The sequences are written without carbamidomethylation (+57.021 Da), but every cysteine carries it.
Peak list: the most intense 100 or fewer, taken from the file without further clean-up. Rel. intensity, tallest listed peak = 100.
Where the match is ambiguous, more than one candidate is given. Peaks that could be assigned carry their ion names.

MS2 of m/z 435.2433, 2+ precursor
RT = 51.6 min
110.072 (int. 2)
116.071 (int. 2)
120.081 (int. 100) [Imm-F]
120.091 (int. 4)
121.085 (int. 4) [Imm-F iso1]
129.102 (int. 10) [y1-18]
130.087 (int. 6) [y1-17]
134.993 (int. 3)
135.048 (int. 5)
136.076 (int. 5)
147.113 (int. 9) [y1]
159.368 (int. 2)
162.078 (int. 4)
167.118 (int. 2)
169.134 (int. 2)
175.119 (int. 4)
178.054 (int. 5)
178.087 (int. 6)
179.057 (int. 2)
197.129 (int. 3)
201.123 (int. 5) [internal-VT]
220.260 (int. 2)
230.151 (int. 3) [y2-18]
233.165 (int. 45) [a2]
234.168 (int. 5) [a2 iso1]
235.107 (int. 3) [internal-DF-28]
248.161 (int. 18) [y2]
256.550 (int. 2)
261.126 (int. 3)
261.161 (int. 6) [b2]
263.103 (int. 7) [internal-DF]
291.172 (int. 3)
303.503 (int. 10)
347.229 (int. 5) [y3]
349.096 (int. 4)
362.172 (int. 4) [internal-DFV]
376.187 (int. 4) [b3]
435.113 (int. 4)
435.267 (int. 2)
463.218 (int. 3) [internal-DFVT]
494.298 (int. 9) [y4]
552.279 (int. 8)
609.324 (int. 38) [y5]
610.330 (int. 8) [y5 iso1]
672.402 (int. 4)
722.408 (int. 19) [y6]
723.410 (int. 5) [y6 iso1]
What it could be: {"FLDFVTK": "high, 99%"}
PTMs: none
Explained intensity: 77%
Backbone bonds with an ion: 6 of 6
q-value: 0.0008
Stretches of unproven order: none

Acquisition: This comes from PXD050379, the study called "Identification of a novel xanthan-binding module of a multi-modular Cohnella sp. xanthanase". In terms of species, the sample is from Cohnella sp. Experimental condition: strain: 56 VKM B-36720; genome: JAZDQE000000000; material: culture supernatant (secretome); extract: in-gel tryptic digest. The proteins had been digested by trypsin. The instrument in this experiment was Q Exactive HF; ions were fragmented by HCD.